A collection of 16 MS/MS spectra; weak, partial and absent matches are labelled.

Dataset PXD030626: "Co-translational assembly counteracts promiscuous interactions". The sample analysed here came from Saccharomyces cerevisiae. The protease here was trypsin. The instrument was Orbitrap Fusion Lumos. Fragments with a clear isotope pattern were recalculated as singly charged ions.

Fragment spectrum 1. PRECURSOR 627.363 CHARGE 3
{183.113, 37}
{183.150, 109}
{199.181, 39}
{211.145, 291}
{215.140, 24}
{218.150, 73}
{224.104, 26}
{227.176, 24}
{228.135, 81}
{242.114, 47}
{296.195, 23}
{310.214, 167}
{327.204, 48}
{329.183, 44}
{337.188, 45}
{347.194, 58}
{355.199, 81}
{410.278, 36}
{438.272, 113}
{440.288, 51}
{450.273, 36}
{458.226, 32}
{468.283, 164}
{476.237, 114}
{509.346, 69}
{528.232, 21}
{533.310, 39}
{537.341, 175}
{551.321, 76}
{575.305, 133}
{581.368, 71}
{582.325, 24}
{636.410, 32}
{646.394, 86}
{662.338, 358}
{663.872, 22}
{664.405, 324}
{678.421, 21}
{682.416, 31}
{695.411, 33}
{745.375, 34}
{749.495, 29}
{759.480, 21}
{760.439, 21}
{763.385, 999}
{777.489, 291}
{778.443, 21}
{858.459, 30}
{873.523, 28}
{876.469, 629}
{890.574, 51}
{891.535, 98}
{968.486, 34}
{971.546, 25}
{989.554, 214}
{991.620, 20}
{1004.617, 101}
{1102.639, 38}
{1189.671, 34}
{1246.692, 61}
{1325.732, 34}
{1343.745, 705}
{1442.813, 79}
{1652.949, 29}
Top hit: AGVPLVPGSLLITSVEEAK, confident, 99%
Fragment annotation: 183.150 (internal-PL-CO), 199.181 (internal-LL-CO), 211.145 (internal-PL), 215.140 (internal-IT), 218.150 (y2), 224.104 (internal-PGS-H2O), 227.176 (internal-LL), 228.135 (b3), 242.114 (internal-PGS), 310.214 (internal-VPL), 329.183 (y3-H2O), 347.194 (y3), 355.199 (internal-PGSL), 410.278 (a5), 438.272 (b5), 458.226 (y4-H2O), 468.283 (internal-PGSLL), 476.237 (y4), 509.346 (a6), 537.341 (b6), 551.321 (internal-PLVPGS), 575.305 (y5), 581.368 (internal-PGSLLI), 662.338 (y6), 745.375 (y7-H2O), 760.439 (b9-H2O), 763.385 (y7), 778.443 (b9), 858.459 (y8-H2O), 873.523 (b10-H2O), 876.469 (y8), 891.535 (b10), 971.546 (y9-H2O), 989.554 (y9), 1004.617 (b11), 1102.639 (y10), 1189.671 (y11), 1246.692 (y12), 1325.732 (y13-H2O), 1343.745 (y13), 1442.813 (y14), 1652.949 (y16)

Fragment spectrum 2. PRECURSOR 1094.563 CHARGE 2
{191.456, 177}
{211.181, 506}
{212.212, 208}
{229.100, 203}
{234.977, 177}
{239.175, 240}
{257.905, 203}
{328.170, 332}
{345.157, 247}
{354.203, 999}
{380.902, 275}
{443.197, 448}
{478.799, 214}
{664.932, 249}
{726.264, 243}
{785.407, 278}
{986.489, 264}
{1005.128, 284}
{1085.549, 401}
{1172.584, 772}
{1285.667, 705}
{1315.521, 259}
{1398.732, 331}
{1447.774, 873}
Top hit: YIPMVDAILSVSNPDEISPK, fairly confident, 90%
Fragment annotation: 328.170 (internal-PMV), 443.197 (internal-PMVD), 785.407 (y7), 986.489 (y9), 1085.549 (y10), 1172.584 (y11), 1285.667 (y12)

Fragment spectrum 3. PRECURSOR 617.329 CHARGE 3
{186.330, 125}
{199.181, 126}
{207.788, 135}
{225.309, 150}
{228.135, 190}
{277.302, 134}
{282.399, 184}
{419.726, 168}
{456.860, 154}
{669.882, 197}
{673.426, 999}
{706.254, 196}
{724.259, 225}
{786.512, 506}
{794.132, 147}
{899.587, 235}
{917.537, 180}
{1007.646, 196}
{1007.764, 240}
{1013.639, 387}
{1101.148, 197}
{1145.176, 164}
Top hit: EDSMNFINLLSNVLIK, fairly confident, 90%
Fragment annotation: 228.135 (internal-IN), 673.426 (y6), 706.254 (b6-H2O), 724.259 (b6), 786.512 (y7), 899.587 (y8), 1013.639 (y9)

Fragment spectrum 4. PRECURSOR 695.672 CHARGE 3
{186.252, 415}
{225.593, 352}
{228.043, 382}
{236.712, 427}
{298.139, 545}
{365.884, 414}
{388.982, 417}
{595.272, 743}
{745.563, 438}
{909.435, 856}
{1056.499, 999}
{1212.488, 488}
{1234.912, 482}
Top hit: (+42.01)-SSVEELTQLFSQVGFEDK, tentative, 60%
Fragment annotation: 298.139 (y5^2), 595.272 (y5), 909.435 (y8), 1056.499 (y9)

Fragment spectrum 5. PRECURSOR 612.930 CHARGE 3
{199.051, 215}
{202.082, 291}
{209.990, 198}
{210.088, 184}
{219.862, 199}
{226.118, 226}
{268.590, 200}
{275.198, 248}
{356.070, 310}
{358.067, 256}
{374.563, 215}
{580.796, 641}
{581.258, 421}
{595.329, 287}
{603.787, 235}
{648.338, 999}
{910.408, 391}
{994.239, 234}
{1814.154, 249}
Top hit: EIADEM(+15.99)QFEYNFER, tentative, 60%
Fragment annotation: 226.118 (y3^2)

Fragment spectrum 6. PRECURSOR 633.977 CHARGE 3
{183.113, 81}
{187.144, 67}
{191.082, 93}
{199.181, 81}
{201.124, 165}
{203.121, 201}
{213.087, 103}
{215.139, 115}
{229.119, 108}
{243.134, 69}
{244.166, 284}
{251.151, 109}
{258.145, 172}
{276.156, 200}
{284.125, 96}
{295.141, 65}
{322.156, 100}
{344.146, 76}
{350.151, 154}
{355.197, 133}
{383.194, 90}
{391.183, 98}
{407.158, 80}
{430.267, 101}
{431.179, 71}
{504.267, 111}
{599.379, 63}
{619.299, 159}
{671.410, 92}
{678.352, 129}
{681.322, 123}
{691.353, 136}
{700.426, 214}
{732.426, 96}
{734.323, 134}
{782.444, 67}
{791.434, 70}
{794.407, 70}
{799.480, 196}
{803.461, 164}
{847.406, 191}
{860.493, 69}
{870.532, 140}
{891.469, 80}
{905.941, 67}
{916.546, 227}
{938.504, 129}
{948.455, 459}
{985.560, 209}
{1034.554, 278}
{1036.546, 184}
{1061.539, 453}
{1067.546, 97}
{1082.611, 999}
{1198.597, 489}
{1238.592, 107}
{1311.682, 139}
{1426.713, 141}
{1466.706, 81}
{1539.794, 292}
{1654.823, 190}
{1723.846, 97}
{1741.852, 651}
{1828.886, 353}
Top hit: ASSDLDLHLTLDDIDEK, confident, 99%
Fragment annotation: 187.144 (internal-LT-CO), 201.124 (internal-DL-CO), 215.139 (internal-LT), 229.119 (internal-DL), 251.151 (internal-LH), 258.145 (y2-H2O), 276.156 (y2), 344.146 (internal-DLD), 391.183 (y3), 431.179 (internal-SDLD), 504.267 (y4), 619.299 (y5), 734.323 (y6), 847.406 (y7), 905.941 (y16-H2O^2), 948.455 (y8), 1061.539 (y9), 1198.597 (y10), 1311.682 (y11), 1426.713 (y12), 1539.794 (y13), 1654.823 (y14), 1723.846 (y15-H2O), 1741.852 (y15), 1828.886 (y16)

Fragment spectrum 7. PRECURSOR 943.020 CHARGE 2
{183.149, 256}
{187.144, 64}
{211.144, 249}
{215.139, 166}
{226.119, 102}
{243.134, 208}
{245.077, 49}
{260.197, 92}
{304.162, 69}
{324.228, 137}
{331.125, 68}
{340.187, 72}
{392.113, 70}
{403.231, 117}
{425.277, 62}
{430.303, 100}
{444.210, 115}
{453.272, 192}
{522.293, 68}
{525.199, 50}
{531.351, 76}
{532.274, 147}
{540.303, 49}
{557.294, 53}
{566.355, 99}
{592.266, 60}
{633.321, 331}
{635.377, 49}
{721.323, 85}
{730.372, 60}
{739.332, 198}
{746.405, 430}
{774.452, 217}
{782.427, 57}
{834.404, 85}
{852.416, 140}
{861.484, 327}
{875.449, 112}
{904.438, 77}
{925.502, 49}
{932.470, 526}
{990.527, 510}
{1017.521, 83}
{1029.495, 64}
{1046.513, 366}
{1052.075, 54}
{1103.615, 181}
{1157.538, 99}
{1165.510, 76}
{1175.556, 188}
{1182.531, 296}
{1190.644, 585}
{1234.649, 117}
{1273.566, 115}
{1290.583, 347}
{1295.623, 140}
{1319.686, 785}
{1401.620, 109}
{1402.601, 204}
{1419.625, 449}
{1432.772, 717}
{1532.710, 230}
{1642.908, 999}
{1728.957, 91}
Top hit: IEPIIESIESGWTGILK, confident, 99%
Fragment annotation: 183.149 (internal-PI-CO), 211.144 (internal-PI), 215.139 (a2), 243.134 (b2), 260.197 (y2), 324.228 (internal-PII), 340.187 (b3), 425.277 (a4), 430.303 (y4), 453.272 (b4), 531.351 (y5), 540.303 (internal-PIIES), 566.355 (b5), 774.452 (y7), 782.427 (b7), 861.484 (y8), 990.527 (y9), 1103.615 (y10), 1190.644 (y11), 1319.686 (y12), 1432.772 (y13), 1642.908 (y15)

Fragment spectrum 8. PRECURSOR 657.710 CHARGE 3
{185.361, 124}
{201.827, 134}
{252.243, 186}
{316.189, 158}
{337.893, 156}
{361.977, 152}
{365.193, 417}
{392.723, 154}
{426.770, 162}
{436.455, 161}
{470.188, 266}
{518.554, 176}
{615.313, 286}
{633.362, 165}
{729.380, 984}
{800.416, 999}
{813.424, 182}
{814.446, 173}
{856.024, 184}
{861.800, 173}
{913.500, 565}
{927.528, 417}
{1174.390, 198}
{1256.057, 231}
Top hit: QYLNLLLSLIAPENELK, tentative, 60%
Fragment annotation: 365.193 (y6^2), 470.188 (internal-PENE), 615.313 (b5-NH3), 729.380 (y6), 800.416 (y7), 913.500 (y8), 927.528 (b8-H2O)

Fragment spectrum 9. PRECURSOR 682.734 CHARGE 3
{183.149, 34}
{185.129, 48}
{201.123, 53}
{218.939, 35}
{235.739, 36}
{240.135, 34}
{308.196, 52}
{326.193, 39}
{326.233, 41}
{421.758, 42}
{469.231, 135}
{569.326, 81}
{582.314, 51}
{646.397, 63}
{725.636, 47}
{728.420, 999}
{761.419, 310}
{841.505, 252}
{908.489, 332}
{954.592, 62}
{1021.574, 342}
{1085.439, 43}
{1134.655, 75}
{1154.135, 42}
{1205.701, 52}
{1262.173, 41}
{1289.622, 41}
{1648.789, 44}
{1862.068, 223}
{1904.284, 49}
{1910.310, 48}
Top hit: AIPPLPQLDFLLPLEEIK, tentative, 60%
Fragment annotation: 185.129 (b2), 308.196 (internal-IPP), 469.231 (internal-PLEE), 582.314 (internal-PLEEI), 646.397 (internal-PPLPQL), 728.420 (y6), 841.505 (y7), 954.592 (y8), 1205.701 (b11), 1862.068 (y16)

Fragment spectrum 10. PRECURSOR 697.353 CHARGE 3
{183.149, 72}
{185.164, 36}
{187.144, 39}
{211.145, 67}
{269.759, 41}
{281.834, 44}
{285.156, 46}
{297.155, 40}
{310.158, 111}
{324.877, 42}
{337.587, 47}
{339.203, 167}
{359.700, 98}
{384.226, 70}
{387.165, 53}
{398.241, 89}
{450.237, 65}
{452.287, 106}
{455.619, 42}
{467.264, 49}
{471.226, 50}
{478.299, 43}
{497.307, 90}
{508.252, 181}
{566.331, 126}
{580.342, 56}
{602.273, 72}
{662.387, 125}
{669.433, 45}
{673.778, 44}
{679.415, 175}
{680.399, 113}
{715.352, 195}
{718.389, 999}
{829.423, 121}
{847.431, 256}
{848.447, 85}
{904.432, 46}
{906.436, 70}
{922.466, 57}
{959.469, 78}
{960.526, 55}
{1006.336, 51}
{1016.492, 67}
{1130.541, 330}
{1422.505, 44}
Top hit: LPLMEMPFGNIEPLGFER, fairly confident, 90%
Fragment annotation: 183.149 (a2), 211.145 (b2), 285.156 (internal-GNI), 359.700 (y6^2), 471.226 (internal-PLME), 508.252 (y4), 602.273 (internal-PLMEM), 715.352 (b6), 718.389 (y6), 829.423 (y7-H2O), 847.431 (y7), 959.469 (b8), 1016.492 (b9), 1130.541 (b10)

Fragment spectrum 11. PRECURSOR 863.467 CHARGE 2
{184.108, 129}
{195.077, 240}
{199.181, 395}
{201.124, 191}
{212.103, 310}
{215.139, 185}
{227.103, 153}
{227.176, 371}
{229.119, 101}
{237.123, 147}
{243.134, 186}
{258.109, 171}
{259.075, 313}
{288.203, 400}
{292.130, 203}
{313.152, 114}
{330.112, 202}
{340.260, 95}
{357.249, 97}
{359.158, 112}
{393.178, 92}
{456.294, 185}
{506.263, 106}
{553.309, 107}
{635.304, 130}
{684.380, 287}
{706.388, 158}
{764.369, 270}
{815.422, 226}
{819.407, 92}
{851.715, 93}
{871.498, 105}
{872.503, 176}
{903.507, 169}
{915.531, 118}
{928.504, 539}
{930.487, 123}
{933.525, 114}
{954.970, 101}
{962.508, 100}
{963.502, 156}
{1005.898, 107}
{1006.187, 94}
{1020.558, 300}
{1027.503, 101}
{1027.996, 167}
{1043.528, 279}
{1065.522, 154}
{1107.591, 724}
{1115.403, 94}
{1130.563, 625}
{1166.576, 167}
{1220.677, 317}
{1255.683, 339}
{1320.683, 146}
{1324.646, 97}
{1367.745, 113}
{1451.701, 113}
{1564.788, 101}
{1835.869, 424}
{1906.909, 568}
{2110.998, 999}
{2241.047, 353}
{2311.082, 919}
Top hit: LSSAFISSSSVADLITK, fairly confident, 90%
Fragment annotation: 201.124 (b2), 506.263 (b5), 684.380 (y13^2), 706.388 (b7), 933.525 (y9), 1020.558 (y10), 1107.591 (y11), 1220.677 (y12), 1367.745 (y13)

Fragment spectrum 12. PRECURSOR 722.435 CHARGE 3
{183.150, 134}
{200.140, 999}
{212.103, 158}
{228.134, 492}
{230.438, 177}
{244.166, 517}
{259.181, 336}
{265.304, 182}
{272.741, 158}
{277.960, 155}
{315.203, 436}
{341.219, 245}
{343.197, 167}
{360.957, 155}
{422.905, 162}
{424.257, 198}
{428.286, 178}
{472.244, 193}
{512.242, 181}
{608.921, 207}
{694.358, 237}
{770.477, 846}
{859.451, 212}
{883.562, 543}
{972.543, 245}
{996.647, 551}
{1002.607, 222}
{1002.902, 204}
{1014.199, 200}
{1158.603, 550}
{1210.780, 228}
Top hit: NIITINNTATLLITQIIAPK, fairly confident, 90%
Fragment annotation: 200.140 (a2), 228.134 (b2), 244.166 (y2), 315.203 (y3), 341.219 (b3), 343.197 (internal-ITQ), 424.257 (b4-H2O), 428.286 (y4), 770.477 (y7), 883.562 (y8), 996.647 (y9), 1210.780 (y11)

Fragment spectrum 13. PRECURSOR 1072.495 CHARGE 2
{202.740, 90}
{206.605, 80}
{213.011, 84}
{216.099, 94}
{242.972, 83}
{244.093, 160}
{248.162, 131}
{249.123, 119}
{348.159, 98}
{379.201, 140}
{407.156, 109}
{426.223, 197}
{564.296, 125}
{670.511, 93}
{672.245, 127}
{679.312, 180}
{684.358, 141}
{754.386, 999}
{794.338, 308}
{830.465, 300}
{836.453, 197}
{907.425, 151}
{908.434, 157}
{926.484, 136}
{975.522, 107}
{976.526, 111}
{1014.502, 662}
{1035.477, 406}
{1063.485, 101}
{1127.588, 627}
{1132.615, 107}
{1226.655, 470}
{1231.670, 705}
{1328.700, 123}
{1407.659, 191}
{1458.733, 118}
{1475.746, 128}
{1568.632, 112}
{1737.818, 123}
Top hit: NEYDFDEPNAINLDLAYK, fairly confident, 90%
Fragment annotation: 216.099 (a2), 244.093 (b2), 407.156 (b3), 836.453 (y7), 1063.485 (prec-H2O^2), 1231.670 (y11), 1475.746 (y13)

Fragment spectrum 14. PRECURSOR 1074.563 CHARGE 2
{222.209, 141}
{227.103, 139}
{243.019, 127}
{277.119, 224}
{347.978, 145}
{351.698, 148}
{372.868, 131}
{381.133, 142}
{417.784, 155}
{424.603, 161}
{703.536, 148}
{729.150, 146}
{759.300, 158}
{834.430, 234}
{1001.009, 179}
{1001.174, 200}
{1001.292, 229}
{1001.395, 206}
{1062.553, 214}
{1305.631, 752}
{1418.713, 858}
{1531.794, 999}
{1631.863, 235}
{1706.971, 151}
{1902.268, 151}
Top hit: EFLQVLIDQLDSEAASITR, fairly confident, 90%
Fragment annotation: 277.119 (b2), 834.430 (y8), 1062.553 (y10), 1305.631 (y12), 1418.713 (y13), 1531.794 (y14)

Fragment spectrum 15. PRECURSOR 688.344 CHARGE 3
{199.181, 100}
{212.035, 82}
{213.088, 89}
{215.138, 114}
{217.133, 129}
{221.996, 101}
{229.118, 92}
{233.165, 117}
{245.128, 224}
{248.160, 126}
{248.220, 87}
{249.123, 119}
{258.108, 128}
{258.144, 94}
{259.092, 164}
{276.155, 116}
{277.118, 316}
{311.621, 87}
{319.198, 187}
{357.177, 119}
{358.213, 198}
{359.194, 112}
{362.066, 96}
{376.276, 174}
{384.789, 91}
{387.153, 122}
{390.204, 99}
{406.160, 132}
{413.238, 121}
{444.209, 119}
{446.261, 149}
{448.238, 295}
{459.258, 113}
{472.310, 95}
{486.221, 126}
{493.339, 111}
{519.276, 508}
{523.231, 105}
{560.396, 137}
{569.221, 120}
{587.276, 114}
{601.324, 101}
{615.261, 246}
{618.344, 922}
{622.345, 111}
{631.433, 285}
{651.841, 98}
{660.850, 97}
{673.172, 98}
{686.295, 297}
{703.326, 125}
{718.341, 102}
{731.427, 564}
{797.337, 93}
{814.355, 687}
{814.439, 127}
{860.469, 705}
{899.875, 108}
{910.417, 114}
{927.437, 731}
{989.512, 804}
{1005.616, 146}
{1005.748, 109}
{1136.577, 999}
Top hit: VEQEEAQIFEELVAEATK, confident, 99%
Fragment annotation: 229.118 (b2), 248.160 (y2), 249.123 (internal-FE-CO), 258.108 (internal-EQ), 259.092 (internal-EE), 277.118 (internal-FE), 319.198 (y3), 357.177 (b3), 387.153 (internal-EQE), 390.204 (internal-IFE), 406.160 (internal-FEE), 413.238 (internal-ELVA), 448.238 (y4), 486.221 (b4), 519.276 (y5), 615.261 (b5), 618.344 (y6), 686.295 (b6), 731.427 (y7), 797.337 (b7-NH3), 814.355 (b7), 860.469 (y8), 910.417 (b8-NH3), 927.437 (b8), 989.512 (y9), 1136.577 (y10)

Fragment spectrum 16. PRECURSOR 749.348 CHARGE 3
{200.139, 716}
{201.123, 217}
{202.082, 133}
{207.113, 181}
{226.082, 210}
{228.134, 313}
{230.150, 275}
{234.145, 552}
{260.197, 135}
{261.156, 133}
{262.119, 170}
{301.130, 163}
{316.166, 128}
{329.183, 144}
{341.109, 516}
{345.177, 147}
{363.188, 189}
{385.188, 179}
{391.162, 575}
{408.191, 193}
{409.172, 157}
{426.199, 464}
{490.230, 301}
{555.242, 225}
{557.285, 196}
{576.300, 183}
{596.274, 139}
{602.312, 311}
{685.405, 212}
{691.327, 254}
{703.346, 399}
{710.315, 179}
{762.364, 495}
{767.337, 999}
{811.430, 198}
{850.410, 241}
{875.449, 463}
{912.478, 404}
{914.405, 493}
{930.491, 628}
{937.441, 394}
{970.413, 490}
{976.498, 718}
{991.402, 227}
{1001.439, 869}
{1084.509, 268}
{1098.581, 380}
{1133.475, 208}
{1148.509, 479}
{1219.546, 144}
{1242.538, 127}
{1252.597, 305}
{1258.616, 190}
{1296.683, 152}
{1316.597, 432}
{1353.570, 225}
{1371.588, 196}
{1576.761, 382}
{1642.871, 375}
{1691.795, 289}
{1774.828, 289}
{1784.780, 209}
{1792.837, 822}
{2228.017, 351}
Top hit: AIEEELKAEELDENAEEER, tentative, 60%
Fragment annotation: 991.402 (y8)